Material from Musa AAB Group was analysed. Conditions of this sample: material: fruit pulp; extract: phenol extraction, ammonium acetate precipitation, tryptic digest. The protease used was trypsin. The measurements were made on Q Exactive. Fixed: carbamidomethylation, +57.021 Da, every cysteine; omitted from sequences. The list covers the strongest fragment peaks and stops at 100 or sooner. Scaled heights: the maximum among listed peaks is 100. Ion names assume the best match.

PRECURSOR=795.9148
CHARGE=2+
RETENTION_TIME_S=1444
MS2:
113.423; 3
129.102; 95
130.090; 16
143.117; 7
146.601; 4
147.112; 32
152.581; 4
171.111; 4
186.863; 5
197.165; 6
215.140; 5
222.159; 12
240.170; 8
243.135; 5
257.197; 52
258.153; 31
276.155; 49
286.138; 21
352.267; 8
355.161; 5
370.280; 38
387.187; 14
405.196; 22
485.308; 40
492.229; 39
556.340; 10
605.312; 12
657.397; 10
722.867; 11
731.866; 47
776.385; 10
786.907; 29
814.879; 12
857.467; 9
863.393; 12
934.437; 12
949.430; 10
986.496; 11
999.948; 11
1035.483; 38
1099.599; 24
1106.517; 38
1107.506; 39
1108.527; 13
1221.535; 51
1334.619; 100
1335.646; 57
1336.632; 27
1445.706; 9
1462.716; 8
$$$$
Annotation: y1 (147.112), y2 (276.155), y3 (405.196), y4 (492.229), y5 (605.312), y7 (863.393), y8 (934.437), y9 (1035.483), y10 (1106.517), y11 (1221.535), y12 (1334.619), y13 (1462.716), y13++ (731.866), b2 (257.197), b3 (370.280), b4 (485.308), b5 (556.340), b6 (657.397), b8 (857.467), b9 (986.496), b10 (1099.599), b13++ (722.867), y1-H2O (129.102), y3-H2O (387.187), y13-NH3 (1445.706), b2-NH3 (240.170), b3-H2O (352.267), precursor-H2O++ (786.907), internal EL-CO (215.140), internal EL (243.135)
Candidate sequences:
1. KKLDATAEELSEEK 99%
Mods: none
Formula: C67H115N17O27
Explained intensity: 74%
Backbone bonds with an ion: 13 of 13
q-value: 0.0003
Neutral mass: 1589.815 Da